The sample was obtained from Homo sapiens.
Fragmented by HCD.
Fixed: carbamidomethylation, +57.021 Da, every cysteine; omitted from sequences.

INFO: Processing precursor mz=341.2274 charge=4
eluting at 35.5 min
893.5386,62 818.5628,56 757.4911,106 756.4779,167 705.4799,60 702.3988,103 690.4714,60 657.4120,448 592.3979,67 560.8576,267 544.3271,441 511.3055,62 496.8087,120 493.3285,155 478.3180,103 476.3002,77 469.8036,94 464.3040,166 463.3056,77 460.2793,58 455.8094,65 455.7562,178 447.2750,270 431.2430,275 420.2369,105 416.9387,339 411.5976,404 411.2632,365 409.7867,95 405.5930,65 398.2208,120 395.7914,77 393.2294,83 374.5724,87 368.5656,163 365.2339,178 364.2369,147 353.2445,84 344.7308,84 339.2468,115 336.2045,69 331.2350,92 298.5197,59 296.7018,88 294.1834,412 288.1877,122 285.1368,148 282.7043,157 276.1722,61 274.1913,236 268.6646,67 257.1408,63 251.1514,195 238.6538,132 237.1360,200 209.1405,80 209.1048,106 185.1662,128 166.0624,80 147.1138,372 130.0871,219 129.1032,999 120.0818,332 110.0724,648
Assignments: {"147.1138": "y1 +K", "294.1834": "y2 +F", "431.2430": "y3 +H", "544.3271": "y4 +L", "657.4120": "y5 +I", "756.4779": "y6 +V", "893.5386": "y7 +H", "447.2750": "y7 2+", "298.5197": "y7 3+", "496.8087": "y8 2+ +V", "560.8576": "y9 2+ +K", "416.9387": "y10 3+ +K", "705.4799": "b6", "353.2445": "b6 2+", "818.5628": "b7 +I", "409.7867": "b7 2+", "129.1032": "y1-H2O", "130.0871": "y1-NH3", "276.1722": "y2-H2O", "344.7308": "b6-NH3 2+", "209.1405": "VH-CO internal", "237.1360": "VH internal", "251.1514": "LH internal", "257.1408": "HF-CO internal", "285.1368": "HF internal", "336.2045": "VHV internal", "364.2369": "ILH internal", "365.2339": "KVH internal", "398.2208": "LHF internal", "463.3056": "HVIL internal", "464.3040": "KVHV internal", "493.3285": "KKVH internal", "511.3055": "ILHF internal", "110.0724": "immonium H", "120.0818": "immonium F"}
Best hit: IKKVHVILHFK
Posterior probability: 0.99
Modifications: none | Formula: C67H112N18O12 | Theoretical neutral mass: 1360.8707 Da | Source protein: Calreticulin-3 (CALR3, Q96L12) | Position in protein: 141-151 | Measured neutral mass: 1360.880 Da